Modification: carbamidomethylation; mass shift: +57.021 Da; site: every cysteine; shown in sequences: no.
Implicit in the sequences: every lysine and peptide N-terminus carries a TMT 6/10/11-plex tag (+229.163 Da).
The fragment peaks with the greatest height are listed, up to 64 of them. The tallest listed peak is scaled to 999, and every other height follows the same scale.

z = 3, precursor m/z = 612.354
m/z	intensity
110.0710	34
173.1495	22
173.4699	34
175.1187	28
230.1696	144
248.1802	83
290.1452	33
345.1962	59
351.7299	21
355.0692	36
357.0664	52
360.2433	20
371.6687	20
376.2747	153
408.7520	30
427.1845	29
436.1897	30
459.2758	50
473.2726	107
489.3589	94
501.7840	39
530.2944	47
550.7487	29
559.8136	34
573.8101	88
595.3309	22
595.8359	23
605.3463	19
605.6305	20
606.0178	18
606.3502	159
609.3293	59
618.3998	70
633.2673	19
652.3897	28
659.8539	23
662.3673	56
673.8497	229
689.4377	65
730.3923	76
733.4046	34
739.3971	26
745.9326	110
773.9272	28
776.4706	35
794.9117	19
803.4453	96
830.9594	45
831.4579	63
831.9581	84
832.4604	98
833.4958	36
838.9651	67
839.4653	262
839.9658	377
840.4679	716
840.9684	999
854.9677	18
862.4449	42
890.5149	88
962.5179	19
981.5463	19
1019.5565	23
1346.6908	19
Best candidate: DKNEGGSAEIK (near certain, 99%)
Modified residues: only the fixed ones
Chemical formula: C70[13C]12H138N17[15N]3O26
Share of listed intensity explained: 32%
Bonds covered: 10 of 10
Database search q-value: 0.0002
Source protein: Gag1-like clamp domain-containing protein (CTHT_0004930, G0RY03)
Protein's organism: Chaetomium thermophilum
Peak labels: 230.1696 -> whole tag, 345.1962 -> b(1), 351.7299 -> b(2)^2, 376.2747 -> y(1), 408.7520 -> b(3)^2, 473.2726 -> b(4)^2, 489.3589 -> y(2), 501.7840 -> b(5)^2, 530.2944 -> b(6)^2, 573.8101 -> b(7)^2, 606.3502 -> p-H2O^3, 609.3293 -> b(8)^2, 618.3998 -> y(3), 673.8497 -> b(9)^2, 689.4377 -> y(4), 730.3923 -> b(10)^2, 745.9326 -> y(10)^2, 776.4706 -> y(5), 833.4958 -> y(6), 890.5149 -> y(7), 1019.5565 -> y(8), 1346.6908 -> b(9)

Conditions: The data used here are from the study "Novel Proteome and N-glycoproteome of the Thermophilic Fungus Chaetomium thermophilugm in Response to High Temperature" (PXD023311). The biological source of the sample is Thermochaetoides thermophila. Recorded for this sample: strain: CGMCC 3.17990; material: mycelium; medium: CCM medium; time: 3 days growth; temperature: 30, 50 and 55 °C mixed in one TMT set; fraction: 9. Digestion enzyme: trypsin. Which instrument and fragmentation? Q Exactive Plus and HCD.